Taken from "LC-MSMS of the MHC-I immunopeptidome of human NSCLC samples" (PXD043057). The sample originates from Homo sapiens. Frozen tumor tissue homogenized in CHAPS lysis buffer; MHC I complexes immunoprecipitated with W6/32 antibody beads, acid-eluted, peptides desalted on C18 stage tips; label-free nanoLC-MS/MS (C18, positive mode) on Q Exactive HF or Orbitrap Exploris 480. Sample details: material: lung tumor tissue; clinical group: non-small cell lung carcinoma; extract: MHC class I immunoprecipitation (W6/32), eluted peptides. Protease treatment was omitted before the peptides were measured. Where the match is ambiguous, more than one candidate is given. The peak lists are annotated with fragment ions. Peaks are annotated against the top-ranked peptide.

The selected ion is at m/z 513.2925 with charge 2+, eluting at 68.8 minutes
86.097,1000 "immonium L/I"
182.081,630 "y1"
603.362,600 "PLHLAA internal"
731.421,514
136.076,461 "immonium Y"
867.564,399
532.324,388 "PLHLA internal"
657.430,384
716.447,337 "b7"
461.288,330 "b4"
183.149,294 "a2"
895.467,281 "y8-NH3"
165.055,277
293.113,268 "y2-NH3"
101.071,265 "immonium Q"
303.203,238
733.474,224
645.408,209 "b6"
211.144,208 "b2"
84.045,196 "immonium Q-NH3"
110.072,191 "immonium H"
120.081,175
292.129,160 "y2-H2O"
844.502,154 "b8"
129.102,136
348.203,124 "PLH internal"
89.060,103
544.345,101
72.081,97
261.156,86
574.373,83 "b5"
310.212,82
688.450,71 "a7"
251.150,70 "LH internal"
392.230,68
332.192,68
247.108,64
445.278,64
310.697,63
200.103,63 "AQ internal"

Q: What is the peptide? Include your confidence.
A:
  IPLHLAAQY | very strong
Another precursor seems to contribute: GTPLLVIANK/2 at m/z 513.32, with y2 at 261.156, y3 at 332.192, y4 at 445.278, y5 at 544.345, y6 at 657.430, y8 at 867.564